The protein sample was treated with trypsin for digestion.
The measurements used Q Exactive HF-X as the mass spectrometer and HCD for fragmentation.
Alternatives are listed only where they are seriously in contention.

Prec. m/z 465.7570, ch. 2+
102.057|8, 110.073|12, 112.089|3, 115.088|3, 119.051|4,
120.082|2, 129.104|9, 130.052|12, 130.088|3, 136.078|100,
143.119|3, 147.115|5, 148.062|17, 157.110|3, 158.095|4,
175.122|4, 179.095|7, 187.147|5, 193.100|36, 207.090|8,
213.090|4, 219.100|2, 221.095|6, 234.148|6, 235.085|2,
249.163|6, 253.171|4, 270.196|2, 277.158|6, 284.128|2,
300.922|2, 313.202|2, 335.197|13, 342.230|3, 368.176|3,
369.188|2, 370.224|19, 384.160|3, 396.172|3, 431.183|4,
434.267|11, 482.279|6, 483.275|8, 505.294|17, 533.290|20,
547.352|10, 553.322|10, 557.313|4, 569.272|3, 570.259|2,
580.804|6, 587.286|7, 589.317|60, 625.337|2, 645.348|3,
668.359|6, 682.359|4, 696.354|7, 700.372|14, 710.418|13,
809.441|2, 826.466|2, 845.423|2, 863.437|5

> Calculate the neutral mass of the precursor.
The neutral mass is 929.499 Da, from (m/z − 1.00728) × 2.

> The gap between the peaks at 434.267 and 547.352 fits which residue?
Gap: 113.085 | Match: leucine or isoleucine (L/I) | Residue mass: 113.084

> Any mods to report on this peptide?
No.

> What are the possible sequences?
  GYYLVTSK [99%]

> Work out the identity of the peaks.
m/z 147.115: y1
m/z 234.148: y2
m/z 335.197: y3
m/z 434.267: y4
m/z 547.352: y5
m/z 710.418: y6
m/z 221.095: b2
m/z 384.160: b3
m/z 129.104: y1-H2O
m/z 130.088: y1-NH3
m/z 193.100: a2
m/z 136.078: imm. Y